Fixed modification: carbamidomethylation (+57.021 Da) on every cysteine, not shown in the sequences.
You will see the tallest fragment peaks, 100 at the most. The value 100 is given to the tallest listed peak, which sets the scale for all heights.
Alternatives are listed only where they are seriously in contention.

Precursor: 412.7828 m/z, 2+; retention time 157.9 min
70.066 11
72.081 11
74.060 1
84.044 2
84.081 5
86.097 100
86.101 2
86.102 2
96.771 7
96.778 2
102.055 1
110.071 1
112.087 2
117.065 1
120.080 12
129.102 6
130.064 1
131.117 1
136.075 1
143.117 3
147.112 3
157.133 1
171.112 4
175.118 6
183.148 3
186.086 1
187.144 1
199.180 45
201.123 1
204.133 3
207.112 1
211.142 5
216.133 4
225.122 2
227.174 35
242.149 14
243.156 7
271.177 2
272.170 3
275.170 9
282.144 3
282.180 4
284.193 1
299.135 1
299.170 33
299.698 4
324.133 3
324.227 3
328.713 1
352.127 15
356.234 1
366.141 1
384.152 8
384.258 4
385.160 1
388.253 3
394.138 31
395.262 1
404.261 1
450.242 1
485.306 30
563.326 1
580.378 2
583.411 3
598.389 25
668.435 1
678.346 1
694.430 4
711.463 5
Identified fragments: 147.112 -> y1; 204.133 -> y2; 275.170 -> y3; 388.253 -> y4; 485.306 -> y5; 243.156 -> y5 2+; 598.389 -> y6; 299.698 -> y6 2+; 227.174 -> b2; 129.102 -> y1-H2O; 199.180 -> a2; 183.148 -> int. LP-CO; 211.142 -> int. LP; 242.149 -> int. LAG; 282.180 -> int. PLA; 324.227 -> int. LLP; 395.262 -> int. LPLA; 70.066 -> Imm-P; 84.081 -> Imm-K-NH3; 86.097 -> Imm-L/I
Peptide candidates:
#1 LLLPLAGK | confident, 99%
Explained intensity: 61% | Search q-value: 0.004 | Stretches of unproven order: none

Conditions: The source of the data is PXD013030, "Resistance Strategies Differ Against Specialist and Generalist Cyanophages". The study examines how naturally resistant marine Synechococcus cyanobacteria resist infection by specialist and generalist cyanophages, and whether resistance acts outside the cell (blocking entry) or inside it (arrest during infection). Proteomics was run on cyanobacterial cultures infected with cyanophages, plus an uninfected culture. Recorded for this sample: organism: Synechococcus; treatment: cyanophage infection. Proteins were cut into peptides with trypsin. Fragment spectra were generated by HCD and measured on Q Exactive.